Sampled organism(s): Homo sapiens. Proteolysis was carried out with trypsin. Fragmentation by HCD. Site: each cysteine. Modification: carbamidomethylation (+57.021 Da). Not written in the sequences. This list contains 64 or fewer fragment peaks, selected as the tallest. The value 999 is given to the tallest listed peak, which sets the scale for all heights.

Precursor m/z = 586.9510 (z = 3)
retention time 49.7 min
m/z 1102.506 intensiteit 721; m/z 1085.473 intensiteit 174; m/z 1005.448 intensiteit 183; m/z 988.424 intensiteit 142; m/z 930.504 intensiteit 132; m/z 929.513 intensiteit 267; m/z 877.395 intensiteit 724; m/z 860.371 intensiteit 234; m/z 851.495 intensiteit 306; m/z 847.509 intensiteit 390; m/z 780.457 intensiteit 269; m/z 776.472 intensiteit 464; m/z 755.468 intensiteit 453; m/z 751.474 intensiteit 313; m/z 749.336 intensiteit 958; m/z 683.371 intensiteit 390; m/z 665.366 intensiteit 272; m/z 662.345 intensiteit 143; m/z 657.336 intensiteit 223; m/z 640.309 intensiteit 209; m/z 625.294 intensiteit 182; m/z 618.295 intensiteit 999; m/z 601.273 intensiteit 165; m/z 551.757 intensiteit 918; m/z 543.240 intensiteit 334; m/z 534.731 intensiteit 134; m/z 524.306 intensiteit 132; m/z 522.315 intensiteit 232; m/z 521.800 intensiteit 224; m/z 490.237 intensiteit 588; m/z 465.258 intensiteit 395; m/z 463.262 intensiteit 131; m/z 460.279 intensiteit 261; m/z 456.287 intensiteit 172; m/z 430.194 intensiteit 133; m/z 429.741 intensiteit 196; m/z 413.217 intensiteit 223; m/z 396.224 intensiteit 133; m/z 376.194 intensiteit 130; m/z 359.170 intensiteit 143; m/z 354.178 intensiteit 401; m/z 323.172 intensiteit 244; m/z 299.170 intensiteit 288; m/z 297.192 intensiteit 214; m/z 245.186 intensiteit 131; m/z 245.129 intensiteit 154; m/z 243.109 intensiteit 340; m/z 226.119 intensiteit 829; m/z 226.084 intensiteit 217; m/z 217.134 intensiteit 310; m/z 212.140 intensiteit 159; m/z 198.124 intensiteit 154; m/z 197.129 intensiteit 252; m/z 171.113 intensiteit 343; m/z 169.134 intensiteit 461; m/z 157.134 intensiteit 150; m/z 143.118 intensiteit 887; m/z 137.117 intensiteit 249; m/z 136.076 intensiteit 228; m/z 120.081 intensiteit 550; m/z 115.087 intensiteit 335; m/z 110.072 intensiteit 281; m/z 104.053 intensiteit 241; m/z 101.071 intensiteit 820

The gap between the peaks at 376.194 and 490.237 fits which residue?
The observed gap, 114.043, agrees with the residue mass of asparagine (N), 114.043.

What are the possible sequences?
GLQNPFPQQMQNNSR, 0.99

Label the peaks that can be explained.
imm Q = 101.071, imm M = 104.053, imm F = 120.081, a2 = 143.118, b2 = 171.113, internal-PQ-28 = 198.124, internal-PF-28 = 217.134, internal-PQ = 226.119, internal-QN = 243.109, internal-PF = 245.129, b3 = 299.170, internal-PQQ = 354.178, y3-17 = 359.170, y3 = 376.194, b4 = 413.217, y7-18^2+ = 430.194, y4 = 490.237, y9-17^2+ = 543.240, y9^2+ = 551.757, y5-17 = 601.273, y5 = 618.295, y10^2+ = 625.294, b6-17 = 640.309, b6 = 657.336, y6 = 749.336, y7-17 = 860.371, y7 = 877.395, y8-17 = 988.424, y8 = 1005.448, y9-17 = 1085.473, y9 = 1102.506

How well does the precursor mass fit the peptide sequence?
Theory gives m/z 586.9495; the error is then +2.5 ppm.

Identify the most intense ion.
Ion: y5. m/z: 618.295. Corresponds to the last 5 residues (QNNSR), charge 1+.